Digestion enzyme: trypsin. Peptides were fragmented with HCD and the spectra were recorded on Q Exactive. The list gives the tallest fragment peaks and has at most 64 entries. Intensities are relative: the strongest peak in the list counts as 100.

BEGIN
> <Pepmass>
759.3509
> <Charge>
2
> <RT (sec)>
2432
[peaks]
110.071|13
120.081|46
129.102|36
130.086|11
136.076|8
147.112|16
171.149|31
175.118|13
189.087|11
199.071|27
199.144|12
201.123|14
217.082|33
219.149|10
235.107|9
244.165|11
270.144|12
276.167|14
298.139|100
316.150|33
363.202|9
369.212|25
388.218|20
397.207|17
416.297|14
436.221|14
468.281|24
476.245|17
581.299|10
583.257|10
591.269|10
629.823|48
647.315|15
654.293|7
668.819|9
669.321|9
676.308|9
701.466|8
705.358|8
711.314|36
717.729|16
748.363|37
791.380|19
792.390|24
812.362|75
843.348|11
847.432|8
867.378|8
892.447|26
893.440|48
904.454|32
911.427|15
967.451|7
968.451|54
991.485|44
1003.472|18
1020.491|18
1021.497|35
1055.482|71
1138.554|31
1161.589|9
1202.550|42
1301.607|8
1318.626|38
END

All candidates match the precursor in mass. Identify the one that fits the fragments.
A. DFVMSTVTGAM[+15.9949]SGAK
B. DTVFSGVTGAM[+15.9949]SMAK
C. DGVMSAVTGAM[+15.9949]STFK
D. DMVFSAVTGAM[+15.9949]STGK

Option B. Count of matched b and y ions: 1 for A, 13 for B, 1 for C and 1 for D.

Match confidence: fairly confident
Interpreted peaks: immonium F (120.081), y1-H2O (129.102), y1-NH3 (130.086), y1 (147.112), a2 (189.087), b2-H2O (199.071), y2-NH3 (201.123), b2 (217.082), internal FS (235.107), b3-H2O (298.139), b3 (316.150), y4 (436.221), y5 (583.257), y7-CH4SO (647.315), y6 (654.293), y7 (711.314), y8-CH4SO (748.363), y8 (812.362), y9-CH4SO (847.432), y10-CH4SO (904.454), y9 (911.427), y10 (968.451), y11-CH4SO (991.485), y11 (1055.482), y12-CH4SO (1138.554), y12 (1202.550), y13 (1301.607)